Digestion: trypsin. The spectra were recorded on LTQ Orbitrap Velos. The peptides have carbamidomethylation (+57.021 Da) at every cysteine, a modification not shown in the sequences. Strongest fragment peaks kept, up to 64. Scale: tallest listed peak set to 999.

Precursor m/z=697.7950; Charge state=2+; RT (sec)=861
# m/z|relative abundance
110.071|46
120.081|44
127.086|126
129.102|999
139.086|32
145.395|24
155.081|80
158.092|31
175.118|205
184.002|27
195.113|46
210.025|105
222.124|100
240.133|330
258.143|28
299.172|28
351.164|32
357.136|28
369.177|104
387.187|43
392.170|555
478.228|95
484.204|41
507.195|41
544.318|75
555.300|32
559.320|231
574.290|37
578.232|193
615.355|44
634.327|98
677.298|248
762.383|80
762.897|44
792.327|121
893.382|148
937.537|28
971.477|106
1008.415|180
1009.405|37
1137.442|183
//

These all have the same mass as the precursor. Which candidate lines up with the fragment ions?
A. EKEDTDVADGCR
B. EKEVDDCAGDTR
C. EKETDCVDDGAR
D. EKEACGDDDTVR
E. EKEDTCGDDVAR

Final answer: A, EKEDTDVADGCR.

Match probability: 0.99
Peak labels: 392.17: y3; 240.13: b2-H2O; 677.30: y6; 175.12: y1; 578.23: y5; 1137.44: y10; 893.38: y8; 792.33: y7; 369.18: b3-H2O; 387.19: b3; 507.20: y4; 484.20: b4-H2O; 158.09: y1-NH3; 258.14: b2